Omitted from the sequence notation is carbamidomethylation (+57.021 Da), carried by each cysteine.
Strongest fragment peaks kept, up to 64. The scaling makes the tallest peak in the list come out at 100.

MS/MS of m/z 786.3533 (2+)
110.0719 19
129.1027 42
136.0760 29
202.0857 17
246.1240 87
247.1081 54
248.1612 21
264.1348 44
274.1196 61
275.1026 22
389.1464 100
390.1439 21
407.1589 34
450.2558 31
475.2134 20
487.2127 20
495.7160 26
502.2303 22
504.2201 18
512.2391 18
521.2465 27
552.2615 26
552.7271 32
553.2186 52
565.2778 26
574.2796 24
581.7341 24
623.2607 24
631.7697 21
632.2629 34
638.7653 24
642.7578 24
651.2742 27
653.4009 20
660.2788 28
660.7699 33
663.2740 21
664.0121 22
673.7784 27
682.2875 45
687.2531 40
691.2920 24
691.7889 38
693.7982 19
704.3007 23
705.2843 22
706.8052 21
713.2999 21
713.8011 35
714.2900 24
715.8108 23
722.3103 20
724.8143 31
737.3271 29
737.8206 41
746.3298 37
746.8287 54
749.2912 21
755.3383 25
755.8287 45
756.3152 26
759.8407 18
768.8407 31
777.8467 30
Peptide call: unassigned
Measured neutral mass: 1570.692 Da

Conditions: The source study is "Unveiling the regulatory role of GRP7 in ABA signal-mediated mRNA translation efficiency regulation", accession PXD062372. The sample was sourced from Arabidopsis thaliana. Anti-FLAG immunoprecipitation from three-day-old seedlings; elution in SDS buffer, Coomassie gel, in-gel DTT reduction, iodoacetamide alkylation, trypsin digestion, acetonitrile peptide extraction; nanoLC-MS/MS on Q Exactive. Sample conditions: material: seedlings, 3 days old; strain: Col-0; genotype: wild type (no FLAG tag); extract: anti-FLAG immunoprecipitate; method: in-gel digest, nanoLC-MS/MS Q Exactive. Enzymatic digestion was performed using trypsin. Ion dissociation was performed by HCD.